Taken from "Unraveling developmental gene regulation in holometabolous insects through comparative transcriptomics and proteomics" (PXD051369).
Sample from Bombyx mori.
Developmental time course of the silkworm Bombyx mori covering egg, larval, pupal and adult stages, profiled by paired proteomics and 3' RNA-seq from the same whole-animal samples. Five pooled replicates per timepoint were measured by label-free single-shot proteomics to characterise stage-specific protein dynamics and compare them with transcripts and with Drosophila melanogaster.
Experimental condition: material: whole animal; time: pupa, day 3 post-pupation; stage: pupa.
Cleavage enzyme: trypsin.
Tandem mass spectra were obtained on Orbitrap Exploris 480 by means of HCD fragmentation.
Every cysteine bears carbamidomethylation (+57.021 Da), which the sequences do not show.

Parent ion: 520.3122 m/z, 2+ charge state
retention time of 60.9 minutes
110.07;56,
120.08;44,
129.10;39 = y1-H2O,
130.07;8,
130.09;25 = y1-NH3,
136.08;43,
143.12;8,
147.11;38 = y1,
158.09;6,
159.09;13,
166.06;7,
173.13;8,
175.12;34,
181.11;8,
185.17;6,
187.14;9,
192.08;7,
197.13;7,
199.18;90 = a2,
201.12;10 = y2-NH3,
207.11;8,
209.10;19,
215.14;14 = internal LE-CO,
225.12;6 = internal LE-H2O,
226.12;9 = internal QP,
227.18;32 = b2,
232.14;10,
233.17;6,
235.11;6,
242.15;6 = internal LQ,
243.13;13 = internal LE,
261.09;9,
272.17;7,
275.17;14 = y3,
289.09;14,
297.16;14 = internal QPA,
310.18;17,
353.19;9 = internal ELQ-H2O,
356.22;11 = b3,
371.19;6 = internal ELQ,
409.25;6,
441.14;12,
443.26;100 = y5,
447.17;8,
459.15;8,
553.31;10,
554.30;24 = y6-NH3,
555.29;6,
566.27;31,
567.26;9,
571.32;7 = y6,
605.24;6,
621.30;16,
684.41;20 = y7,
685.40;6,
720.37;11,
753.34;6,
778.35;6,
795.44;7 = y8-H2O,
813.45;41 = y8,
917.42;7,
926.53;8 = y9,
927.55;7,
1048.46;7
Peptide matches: {"LLELQPAGAK": "very high, 99%"}
Modified residues: none; Elemental formula: C47H82N12O14; Monoisotopic mass: 1038.6073 Da; Precursor error: +2.4 ppm; Intensity explained: 51%; Backbone bonds with an ion: 7 of 9; Precursor neutral mass: 1038.610 Da